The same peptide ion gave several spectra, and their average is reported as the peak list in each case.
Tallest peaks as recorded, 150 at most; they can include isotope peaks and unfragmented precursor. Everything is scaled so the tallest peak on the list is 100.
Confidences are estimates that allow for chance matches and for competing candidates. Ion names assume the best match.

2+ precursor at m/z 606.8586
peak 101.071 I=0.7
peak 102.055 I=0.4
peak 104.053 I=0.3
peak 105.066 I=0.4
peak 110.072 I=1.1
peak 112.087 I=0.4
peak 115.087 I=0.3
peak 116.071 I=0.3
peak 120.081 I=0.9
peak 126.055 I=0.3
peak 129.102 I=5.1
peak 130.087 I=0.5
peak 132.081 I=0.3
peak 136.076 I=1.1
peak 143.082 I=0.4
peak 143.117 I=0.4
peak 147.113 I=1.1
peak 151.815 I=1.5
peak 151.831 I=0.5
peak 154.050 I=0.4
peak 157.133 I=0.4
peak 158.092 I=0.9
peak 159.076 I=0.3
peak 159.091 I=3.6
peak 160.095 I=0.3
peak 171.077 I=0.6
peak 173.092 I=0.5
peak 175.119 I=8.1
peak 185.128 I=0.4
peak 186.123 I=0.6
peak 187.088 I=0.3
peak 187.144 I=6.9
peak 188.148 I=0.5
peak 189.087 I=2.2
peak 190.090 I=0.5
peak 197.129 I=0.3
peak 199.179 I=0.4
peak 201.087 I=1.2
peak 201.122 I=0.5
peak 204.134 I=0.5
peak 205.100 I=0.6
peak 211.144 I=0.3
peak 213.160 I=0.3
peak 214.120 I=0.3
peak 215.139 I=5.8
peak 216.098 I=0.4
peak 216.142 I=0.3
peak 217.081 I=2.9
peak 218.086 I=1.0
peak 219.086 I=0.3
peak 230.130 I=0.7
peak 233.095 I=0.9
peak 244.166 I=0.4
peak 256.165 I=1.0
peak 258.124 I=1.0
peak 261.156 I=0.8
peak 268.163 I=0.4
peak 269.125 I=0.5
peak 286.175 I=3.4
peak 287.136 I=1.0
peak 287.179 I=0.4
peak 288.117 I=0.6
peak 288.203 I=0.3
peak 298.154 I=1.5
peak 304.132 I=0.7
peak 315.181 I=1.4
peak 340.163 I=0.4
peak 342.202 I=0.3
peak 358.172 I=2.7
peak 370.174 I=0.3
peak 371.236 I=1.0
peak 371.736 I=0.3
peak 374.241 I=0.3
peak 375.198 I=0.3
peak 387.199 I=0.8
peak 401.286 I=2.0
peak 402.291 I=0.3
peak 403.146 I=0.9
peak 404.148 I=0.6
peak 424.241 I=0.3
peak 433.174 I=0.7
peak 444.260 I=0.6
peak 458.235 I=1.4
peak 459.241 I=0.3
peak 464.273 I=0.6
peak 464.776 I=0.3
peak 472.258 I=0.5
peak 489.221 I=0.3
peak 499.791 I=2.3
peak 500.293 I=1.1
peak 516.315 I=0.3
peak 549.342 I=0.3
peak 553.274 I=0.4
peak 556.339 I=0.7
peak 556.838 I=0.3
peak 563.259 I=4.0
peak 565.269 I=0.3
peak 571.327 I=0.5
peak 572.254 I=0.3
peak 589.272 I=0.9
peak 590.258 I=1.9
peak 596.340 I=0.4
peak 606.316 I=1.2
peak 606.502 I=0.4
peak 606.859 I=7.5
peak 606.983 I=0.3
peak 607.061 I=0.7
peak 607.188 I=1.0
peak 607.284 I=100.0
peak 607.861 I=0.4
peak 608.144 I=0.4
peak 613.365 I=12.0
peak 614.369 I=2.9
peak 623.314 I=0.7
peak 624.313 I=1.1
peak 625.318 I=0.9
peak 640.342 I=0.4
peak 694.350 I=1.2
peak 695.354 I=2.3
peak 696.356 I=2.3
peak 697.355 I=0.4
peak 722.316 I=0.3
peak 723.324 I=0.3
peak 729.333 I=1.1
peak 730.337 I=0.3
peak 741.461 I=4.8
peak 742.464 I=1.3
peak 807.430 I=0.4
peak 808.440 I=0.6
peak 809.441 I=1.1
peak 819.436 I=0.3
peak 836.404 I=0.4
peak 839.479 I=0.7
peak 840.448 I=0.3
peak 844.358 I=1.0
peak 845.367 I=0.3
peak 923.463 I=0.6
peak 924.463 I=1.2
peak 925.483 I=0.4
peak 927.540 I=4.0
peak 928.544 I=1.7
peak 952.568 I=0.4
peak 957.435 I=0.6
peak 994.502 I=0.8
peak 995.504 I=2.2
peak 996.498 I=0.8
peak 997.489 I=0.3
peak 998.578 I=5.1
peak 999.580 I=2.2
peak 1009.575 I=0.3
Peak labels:
112.087,immonium R-17
157.133,LA-28 internal
158.092,y1-17
159.091,immonium W
160.095,immonium W M+1
175.119,y1
185.128,LA internal
187.144,a2
188.148,a2 M+1
197.129,b2-18
215.139,b2
216.142,b2 M+1
230.130,AW-28 internal
258.124,AW internal
268.163,b3-18
286.175,b3
287.179,b3 M+1
288.203,y2
315.181,WK internal
342.202,DII internal
371.236,y6^2
371.736,y6^2 M+1
401.286,y3
402.291,y3 M+1
444.260,a4
464.273,y7^2
464.776,y7^2 M+1
472.258,b4
499.791,y8^2
500.293,y8^2 M+1
516.315,y4
556.339,y9^2
556.838,y9^2 M+1
596.340,y5-17
606.859,prec^2
613.365,y5
614.369,y5 M+1
741.461,y6
742.464,y6 M+1
927.540,y7
928.544,y7 M+1
998.578,y8
999.580,y8 M+1
Top hit: TLAWKPDIIR [very high, 99%]
Modified residues: none; Intensity explained: 32%; Protein: Phosphoglycerol transferase I (mdoB, P39401); Organism: Escherichia coli

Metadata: The material is from Escherichia coli. Fragmentation method: HCD.